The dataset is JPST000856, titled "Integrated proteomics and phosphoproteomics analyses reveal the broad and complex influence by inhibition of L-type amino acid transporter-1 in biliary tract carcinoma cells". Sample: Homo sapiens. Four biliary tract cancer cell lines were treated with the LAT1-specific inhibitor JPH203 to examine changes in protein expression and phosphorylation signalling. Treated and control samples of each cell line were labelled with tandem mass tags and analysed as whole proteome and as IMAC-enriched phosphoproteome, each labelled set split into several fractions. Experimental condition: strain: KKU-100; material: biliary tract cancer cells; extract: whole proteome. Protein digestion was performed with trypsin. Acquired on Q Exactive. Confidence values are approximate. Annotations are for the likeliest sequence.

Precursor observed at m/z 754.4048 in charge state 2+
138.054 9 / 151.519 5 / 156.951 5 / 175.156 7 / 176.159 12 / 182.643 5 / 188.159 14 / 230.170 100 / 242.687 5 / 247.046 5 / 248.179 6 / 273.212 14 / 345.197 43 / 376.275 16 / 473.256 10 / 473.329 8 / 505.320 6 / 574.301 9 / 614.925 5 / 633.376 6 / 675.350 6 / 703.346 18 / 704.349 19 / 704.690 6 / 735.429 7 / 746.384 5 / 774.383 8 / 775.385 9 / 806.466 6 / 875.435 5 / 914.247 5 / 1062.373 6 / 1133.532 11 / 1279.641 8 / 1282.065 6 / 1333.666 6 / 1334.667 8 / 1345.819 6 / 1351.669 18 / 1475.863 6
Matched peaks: 230.17: tag ion, 345.20: b1, 376.28: y1, 473.26: b2, 505.32: y2, 574.30: b3, 633.38: y3, 675.35: a4, 703.35: b4, 746.38: a5, 774.38: b5, 875.44: b6
Match: [TMT6plex]-DQTEATQEK[TMT6plex]
Chance of being right: 99%
Not ruled out: n/a
Modified residues: a TMT 6/10/11-plex tag on the N-terminus and a TMT 6/10/11-plex tag on K9
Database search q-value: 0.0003
Protein match: Oxysterol-binding protein-related protein 8 (OSBPL8, Q9BZF1)
Observed mass: 1506.795 Da
Residues the ladder does not order: none